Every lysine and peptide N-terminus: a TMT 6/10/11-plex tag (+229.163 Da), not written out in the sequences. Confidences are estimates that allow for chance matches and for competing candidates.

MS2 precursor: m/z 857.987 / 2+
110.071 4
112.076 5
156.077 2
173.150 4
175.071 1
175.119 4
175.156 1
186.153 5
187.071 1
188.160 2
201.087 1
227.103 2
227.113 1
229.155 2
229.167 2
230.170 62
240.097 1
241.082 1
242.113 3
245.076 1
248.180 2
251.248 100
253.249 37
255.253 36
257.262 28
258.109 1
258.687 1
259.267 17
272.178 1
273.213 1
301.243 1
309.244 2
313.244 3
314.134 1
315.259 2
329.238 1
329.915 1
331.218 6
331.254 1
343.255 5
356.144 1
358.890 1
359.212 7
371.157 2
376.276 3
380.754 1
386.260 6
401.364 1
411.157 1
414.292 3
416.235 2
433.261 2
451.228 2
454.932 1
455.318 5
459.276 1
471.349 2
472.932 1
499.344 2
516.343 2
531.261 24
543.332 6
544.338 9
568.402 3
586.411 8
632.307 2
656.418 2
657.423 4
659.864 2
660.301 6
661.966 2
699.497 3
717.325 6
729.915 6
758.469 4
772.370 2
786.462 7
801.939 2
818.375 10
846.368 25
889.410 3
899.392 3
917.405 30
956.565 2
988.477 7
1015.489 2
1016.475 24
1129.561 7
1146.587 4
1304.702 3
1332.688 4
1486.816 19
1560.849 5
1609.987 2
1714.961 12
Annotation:
- 230.170: whole tag
- 917.405: b7+
- 846.368: b6+
- 1016.475: b8+
- 531.261: b3+
- 1486.816: b10+
- 1714.961: parent+
- 818.375: a6+
- 586.411: y3+
- 1129.561: b9+
- 359.212: b1+
- 988.477: a8+
- 660.301: b4+
- 717.325: b5+
- 331.218: a1+
- 899.392: b7-H2O+
- 889.410: a7+
- 699.497: y4+
- 568.402: y3-H2O+
- 632.307: a4+
- 229.155: y2+
- 416.235: b2+
- 258.109: int. GEA
- 240.097: int. GEA-H2O
Interpretation: EGDEGEAVIKPL
Est. probability: 99%
Other possibilities: none in contention
Modified residues: only the fixed ones
Elemental formula: C70[13C]8H129N15[15N]2O25
Intensity explained: 41%
Backbone bonds with an ion: 10 of 11
Measured neutral mass: 1713.959 Da
Termini: one end was not made by the enzyme
Residues the ladder does not order: P11-L12

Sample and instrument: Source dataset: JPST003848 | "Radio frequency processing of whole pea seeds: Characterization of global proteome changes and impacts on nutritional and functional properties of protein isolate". Taxonomy: Lathyrus oleraceus subsp. oleraceus. Conditions of this sample: material: seed protein isolate. Enzyme: trypsin. Analysis was carried out on Q Exactive.